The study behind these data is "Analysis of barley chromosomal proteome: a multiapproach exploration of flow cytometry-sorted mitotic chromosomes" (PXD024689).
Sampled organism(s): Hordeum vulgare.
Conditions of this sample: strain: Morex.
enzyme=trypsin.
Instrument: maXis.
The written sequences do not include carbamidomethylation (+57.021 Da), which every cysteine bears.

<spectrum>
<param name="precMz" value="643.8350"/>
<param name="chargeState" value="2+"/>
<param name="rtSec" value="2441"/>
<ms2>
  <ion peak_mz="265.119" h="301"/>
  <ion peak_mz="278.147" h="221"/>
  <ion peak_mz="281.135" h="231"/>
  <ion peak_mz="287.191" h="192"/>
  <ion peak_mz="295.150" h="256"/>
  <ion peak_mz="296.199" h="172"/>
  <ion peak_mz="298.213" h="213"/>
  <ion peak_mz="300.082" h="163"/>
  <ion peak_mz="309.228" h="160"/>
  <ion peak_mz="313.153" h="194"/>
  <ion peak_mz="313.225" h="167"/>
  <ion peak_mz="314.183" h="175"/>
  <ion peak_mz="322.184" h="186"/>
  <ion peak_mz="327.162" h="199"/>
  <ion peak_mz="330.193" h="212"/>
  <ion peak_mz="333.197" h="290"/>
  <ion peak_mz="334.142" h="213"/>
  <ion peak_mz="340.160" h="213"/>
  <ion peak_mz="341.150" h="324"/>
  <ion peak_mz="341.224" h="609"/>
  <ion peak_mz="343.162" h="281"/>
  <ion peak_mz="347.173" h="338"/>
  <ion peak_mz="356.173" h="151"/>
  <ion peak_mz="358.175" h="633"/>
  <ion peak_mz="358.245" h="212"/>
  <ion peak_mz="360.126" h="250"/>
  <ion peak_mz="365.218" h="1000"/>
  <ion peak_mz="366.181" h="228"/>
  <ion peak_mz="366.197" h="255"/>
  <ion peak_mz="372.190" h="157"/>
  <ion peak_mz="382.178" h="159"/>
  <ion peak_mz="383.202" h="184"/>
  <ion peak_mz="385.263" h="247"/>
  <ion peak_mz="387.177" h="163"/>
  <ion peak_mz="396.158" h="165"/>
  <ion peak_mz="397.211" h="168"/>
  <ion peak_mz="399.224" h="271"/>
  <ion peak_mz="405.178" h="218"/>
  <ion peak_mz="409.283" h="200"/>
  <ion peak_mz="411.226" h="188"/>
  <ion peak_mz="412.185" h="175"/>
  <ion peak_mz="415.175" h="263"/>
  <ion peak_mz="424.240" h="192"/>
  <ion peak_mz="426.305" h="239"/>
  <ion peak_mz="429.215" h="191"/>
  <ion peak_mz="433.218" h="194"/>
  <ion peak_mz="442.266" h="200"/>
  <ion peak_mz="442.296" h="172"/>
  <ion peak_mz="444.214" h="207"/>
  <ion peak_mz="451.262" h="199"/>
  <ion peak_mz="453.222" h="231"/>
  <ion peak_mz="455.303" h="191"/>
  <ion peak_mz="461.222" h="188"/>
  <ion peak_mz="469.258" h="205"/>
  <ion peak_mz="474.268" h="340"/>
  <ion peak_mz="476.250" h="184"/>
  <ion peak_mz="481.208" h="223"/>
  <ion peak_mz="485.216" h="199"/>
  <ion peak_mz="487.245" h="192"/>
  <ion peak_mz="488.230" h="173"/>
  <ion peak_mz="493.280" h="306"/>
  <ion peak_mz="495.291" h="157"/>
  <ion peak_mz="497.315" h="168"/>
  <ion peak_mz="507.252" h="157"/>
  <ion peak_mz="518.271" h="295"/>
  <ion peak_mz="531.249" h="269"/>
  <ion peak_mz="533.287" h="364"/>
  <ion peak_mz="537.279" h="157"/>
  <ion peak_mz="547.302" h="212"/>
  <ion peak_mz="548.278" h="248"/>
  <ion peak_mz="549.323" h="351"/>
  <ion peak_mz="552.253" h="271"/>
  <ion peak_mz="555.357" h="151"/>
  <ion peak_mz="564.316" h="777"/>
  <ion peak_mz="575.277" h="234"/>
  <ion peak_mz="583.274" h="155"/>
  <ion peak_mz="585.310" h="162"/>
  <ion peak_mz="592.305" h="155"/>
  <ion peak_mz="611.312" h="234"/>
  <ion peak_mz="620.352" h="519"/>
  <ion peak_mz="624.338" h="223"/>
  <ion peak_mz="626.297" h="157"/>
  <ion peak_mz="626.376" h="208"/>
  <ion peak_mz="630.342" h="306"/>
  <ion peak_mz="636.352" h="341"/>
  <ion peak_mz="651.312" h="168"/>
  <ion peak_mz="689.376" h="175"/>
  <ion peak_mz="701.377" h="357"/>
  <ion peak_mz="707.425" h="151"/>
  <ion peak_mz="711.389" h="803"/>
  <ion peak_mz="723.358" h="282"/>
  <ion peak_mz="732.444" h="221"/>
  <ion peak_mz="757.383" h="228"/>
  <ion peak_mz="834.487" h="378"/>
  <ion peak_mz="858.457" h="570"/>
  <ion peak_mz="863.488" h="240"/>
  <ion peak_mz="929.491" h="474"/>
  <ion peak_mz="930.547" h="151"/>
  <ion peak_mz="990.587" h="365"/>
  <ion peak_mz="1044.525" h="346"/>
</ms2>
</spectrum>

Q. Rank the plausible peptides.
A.
- NKDAFFAQFAK | 99%

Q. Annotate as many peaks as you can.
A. 365.218 y3; 493.280 y4; 564.316 y5; 711.389 y6; 858.457 y7; 929.491 y8; 1044.525 y9; 358.175 b3; 429.215 b4; 723.358 b6; 476.250 y4-NH3; 340.160 b3-H2O; 341.150 b3-NH3; 412.185 b4-NH3; 453.222 b8-NH3^2; 334.142 int DAF; 347.173 int FAQ; 366.181 int AFF; 481.208 int DAFF